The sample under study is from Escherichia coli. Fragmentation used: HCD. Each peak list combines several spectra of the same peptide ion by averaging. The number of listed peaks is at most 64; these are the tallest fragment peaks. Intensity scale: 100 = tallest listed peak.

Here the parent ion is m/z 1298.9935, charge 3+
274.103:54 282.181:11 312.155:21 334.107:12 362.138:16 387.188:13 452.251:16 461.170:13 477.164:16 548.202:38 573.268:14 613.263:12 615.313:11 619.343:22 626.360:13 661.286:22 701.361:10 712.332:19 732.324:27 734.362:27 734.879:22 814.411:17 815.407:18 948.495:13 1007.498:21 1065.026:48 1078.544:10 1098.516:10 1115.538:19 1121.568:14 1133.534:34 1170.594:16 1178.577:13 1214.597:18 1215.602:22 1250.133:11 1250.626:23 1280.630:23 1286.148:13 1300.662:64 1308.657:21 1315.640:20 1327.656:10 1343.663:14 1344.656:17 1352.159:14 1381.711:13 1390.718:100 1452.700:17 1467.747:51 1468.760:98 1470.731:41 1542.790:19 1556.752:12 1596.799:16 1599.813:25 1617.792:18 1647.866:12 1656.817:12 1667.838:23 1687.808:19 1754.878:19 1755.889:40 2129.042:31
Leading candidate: SGELPVDNFGVPLAGSLIPWIDKQLDNGQSREEWK
Posterior probability: 90%
Elemental formula: C175H268N46O55
Calculated monoisotopic mass: 3893.9588 Da
Explained intensity: 41%
Bonds covered: 10 of 34
Protein: Aspartate-semialdehyde dehydrogenase (asd, P0A9Q9)
Location: 210-244
Species: Escherichia coli
Order not fixed by the main ion series: S1-E3, P5-V6, D7-F9, G10-V11, P12-A14, G15-L17, P19-D22, K23-D26, N27-K35
Peaks accounted for: 274.103 b3, 282.181 int PLA, 312.155 int PVD, 387.188 b4, 573.268 y4-H2O, 1007.498 y16-H2O 2+, 1065.026 y17 2+, 1098.516 b11-NH3, 1115.538 b11, 1121.568 y18 2+, 1133.534 y9, 1250.133 y21 2+, 1250.626 y21 2+ 13C, 1308.657 b13-NH3, 1381.711 b26 2+, 1390.718 y24 2+, 1468.760 y26 2+, 1617.792 y13, 1656.817 y29 2+, 1754.878 y31 2+, 2129.042 y17